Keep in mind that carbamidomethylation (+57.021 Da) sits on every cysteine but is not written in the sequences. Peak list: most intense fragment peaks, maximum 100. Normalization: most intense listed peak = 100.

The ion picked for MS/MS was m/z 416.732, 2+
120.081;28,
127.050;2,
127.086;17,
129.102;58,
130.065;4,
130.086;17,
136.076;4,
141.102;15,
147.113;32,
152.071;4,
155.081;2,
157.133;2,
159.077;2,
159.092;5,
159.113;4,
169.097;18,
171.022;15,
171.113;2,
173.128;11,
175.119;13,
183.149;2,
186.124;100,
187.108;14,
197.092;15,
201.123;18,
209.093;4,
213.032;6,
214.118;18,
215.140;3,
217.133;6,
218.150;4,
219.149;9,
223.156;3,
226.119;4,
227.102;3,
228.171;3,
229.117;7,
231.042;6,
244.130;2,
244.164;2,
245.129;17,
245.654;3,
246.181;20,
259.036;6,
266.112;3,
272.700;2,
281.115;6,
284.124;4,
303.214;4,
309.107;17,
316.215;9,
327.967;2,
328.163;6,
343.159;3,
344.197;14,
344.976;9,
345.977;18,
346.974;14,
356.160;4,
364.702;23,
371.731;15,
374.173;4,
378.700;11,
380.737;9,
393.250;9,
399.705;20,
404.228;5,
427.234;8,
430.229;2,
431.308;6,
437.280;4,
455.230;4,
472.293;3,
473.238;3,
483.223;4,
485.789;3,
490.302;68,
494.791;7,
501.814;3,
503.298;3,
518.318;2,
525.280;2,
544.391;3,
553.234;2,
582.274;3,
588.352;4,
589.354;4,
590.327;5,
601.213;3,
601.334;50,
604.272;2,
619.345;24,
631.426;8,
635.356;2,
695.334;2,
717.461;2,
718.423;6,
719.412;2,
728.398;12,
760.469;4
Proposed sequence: NVEPFVK (99%)
PTMs: none; Monoisotopic mass: 831.4491 Da; Share of listed intensity explained: 47%; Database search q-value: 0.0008; Protein match: Vitellogenin domain-containing protein (pum2, A0A8C4GTF6); Location: 3243-3249; Protein's organism: Dicentrarchus labrax; Measured neutral mass: 831.449 Da; Stretches of unproven order: N1-V2
Matched peaks:
| m/z | ion |
|---|---|
| 186.124 | a_2 |
| 490.302 | y_4 |
| 129.102 | y_1-H2O |
| 601.334 | y_5-H2O |
| 147.113 | y_1 |
| 120.081 | immonium F |
| 619.345 | y_5 |
| 246.181 | y_2 |
| 214.118 | b_2 |
| 130.086 | y_1-NH3 |
| 197.092 | b_2-NH3 |
| 344.197 | int. PFV |
| 393.250 | y_3 |
| 356.160 | int. EPF-H2O |
| 374.173 | int. EPF |
| 473.238 | int. VEPF |
| 228.171 | y_2-H2O |
| 245.654 | y_4(2+) |
| 343.159 | b_3 |
| 472.293 | y_4-H2O |

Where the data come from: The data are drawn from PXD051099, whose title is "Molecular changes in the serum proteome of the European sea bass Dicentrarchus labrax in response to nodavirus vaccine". The sample was prepared from Dicentrarchus labrax. Conditions of this sample: material: blood serum. Digestion protease: trypsin. Mass spectrometer used: Orbitrap Exploris 480.